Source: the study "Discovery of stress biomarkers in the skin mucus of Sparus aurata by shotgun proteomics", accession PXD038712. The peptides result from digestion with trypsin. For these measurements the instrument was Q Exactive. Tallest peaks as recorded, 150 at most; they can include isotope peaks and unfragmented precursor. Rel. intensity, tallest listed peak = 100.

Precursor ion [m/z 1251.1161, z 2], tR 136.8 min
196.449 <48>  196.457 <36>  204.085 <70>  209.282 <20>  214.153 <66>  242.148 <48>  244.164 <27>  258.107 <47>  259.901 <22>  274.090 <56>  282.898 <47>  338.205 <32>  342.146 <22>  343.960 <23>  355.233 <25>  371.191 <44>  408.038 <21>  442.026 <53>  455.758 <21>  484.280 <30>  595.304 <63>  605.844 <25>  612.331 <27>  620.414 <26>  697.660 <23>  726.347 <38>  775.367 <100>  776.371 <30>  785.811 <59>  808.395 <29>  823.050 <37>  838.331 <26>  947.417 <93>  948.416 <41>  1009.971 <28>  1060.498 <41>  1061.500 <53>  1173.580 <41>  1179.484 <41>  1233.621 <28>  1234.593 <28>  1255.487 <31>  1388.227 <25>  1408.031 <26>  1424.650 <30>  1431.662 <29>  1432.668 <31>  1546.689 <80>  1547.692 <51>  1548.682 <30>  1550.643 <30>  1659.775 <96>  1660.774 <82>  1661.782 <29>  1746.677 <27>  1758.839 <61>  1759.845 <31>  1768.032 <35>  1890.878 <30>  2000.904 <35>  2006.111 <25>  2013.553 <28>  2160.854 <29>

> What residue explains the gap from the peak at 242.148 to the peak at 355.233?
The gap is 113.085, which matches leucine or isoleucine (L/I), residue mass 113.084.

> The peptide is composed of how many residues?
22 residues in total.

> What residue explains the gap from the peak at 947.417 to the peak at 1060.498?
gap=113.081; residue=leucine or isoleucine (L/I); residue mass=113.084

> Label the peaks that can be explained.
244.164 → y2
775.367 → y7
947.417 → y9
1060.498 → y10
1173.580 → y11
1431.662 → y13
1546.689 → y14
1659.775 → y15
1758.839 → y16
242.148 → b2
355.233 → b3
612.331 → b5
2000.904 → y18-NH3
338.205 → b3-NH3
595.304 → b5-NH3
726.347 → b6-NH3
214.153 → a2
258.107 → internal EQ
371.191 → internal IEQ
776.371 → y7 iso1
948.416 → y9 iso1
1061.500 → y10 iso1
1432.668 → y13 iso1
1547.692 → y14 iso1
1548.682 → y14 iso2
1660.774 → y15 iso1
1661.782 → y15 iso2
1759.845 → y16 iso1

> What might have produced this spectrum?
QIIEQMVIDEELLGDGHSYSPK
Reliability: 0.99